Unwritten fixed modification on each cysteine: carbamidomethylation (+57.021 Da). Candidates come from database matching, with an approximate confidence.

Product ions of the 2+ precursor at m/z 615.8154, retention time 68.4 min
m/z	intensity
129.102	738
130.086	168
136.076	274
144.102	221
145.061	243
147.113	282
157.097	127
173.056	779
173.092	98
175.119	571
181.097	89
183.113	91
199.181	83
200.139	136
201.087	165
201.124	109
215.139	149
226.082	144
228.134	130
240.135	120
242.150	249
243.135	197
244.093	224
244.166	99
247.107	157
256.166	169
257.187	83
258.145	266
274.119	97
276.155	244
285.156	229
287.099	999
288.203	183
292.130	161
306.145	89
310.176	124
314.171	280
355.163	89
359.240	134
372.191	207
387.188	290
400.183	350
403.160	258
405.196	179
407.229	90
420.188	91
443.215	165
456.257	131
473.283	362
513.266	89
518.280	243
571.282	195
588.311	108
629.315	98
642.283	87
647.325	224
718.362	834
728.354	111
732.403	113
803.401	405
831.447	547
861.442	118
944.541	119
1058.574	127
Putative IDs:
  (carb)-ENLIAELEEK, 0.99
Formula: C52H87N13O21
Calculated mass: 1229.6139 Da
Mass error: +1.9 ppm
Bond coverage: 9 of 9
Protein: Sin3 histone deacetylase corepressor complex component SDS3 (SUDS3, Q9H7L9)
Protein positions: 148-157
Taxon: Homo sapiens
Order taken from the database: none
Identified fragments: [(129.102, "y1-H2O"), (130.086, "y1-NH3"), (145.061, "a1"), (147.113, "y1"), (173.056, "b1"), (173.092, "internal AE-CO"), (200.139, "internal NL-CO"), (201.087, "internal AE"), (215.139, "internal EL-CO"), (228.134, "internal NL"), (243.135, "internal EL"), (258.145, "y2-H2O"), (276.155, "y2"), (287.099, "b2"), (314.171, "internal IAE"), (372.191, "a3"), (387.188, "y3-H2O"), (400.183, "b3"), (405.196, "y3"), (443.215, "internal AELE"), (513.266, "b4"), (518.280, "y4"), (629.315, "y5-H2O"), (647.325, "y5"), (718.362, "y6"), (831.447, "y7"), (1058.574, "y9")]

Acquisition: Sample organism: Homo sapiens. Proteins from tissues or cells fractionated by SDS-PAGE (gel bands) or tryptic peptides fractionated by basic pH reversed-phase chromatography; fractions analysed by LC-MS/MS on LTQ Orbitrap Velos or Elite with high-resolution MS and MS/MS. Sample conditions: clinical group: histologically normal; time: adult; material: CD4+ T cells; extract: basic reversed-phase peptide fractionation; method: basic reversed-phase fractionation, LTQ Orbitrap Elite; fraction: 12. Protease: trypsin. Note that fragmentation was by HCD.